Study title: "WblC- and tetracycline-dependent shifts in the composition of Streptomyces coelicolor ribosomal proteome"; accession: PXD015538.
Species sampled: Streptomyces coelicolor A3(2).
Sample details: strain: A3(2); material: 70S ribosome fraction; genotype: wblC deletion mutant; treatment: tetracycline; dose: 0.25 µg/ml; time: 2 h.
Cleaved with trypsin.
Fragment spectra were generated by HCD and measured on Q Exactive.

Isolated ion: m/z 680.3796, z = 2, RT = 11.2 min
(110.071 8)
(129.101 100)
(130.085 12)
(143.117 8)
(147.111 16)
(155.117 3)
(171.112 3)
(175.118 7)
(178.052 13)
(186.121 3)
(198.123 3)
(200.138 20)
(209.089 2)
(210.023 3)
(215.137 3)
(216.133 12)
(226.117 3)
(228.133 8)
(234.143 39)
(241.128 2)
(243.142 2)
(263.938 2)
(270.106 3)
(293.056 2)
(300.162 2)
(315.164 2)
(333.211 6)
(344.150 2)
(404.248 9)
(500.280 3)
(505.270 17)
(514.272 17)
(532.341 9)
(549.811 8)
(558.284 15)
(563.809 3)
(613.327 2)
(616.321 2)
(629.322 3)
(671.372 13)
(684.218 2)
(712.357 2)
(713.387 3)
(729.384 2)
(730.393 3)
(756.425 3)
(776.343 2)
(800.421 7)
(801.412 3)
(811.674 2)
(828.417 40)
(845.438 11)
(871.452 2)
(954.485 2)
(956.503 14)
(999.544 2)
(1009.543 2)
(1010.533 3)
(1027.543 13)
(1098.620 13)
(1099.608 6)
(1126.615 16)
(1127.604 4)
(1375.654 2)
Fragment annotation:
ion	m/z
y1 +K	147.111
y2 +S	234.143
y3 +V	333.211
y4 +A	404.248
y5 +K	532.341
b2 +(cam)-VA	228.133
b3 +S	315.164
b6 +REL	713.387
b7 +D	828.417
b8 +K	956.503
b9 +A	1027.543
b9(2+)	514.272
b10 +V	1126.615
b10(2+)	563.809
y1-NH3	130.085
y2-H2O	216.133
b9-H2O	1009.543
b9-H2O(2+)	505.270
a1	129.101
a2	200.138
a7	800.421
a9	999.544
a10	1098.620
precursor-H2O(2+)	671.372
internal AV-CO	143.117
internal AV	171.112
Putative peptide: (cam)-VASRELDKAVSK
Estimated probability: 75%
Measured neutral mass: 1358.745 Da